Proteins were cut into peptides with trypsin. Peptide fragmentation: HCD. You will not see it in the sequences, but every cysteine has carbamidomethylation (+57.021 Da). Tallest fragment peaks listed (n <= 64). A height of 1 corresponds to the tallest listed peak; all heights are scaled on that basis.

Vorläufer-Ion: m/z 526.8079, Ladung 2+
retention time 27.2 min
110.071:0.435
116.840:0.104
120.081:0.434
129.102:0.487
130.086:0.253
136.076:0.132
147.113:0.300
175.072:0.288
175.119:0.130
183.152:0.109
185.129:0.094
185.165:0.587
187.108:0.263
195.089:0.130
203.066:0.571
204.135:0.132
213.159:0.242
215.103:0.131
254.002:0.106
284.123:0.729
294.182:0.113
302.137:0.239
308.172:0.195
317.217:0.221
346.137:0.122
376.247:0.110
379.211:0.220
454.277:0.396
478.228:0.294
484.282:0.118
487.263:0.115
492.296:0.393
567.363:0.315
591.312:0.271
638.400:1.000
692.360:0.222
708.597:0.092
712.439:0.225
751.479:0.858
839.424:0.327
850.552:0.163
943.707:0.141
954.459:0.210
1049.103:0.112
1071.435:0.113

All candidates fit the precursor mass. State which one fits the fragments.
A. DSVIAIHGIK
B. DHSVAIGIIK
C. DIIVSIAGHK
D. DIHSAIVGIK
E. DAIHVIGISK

Selected: A, DSVIAIHGIK. The matched b and y ions number 10 for A, 1 for B, 1 for C, 2 for D and 1 for E.

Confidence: confident, 98%
Fragment ions: 110.071 immonium H | 129.102 y1-18 | 130.086 y1-17 | 147.113 y1 | 175.072 a2 | 185.129 int IA | 185.165 int VI-28 | 187.108 int SV | 195.089 int HG | 203.066 b2 | 213.159 int VI | 284.123 b3-18 | 302.137 b3 | 308.172 int IHG | 317.217 y3 | 376.247 y7(2+) | 379.211 int AIHG | 454.277 y4 | 567.363 y5 | 638.400 y6 | 751.479 y7 | 850.552 y8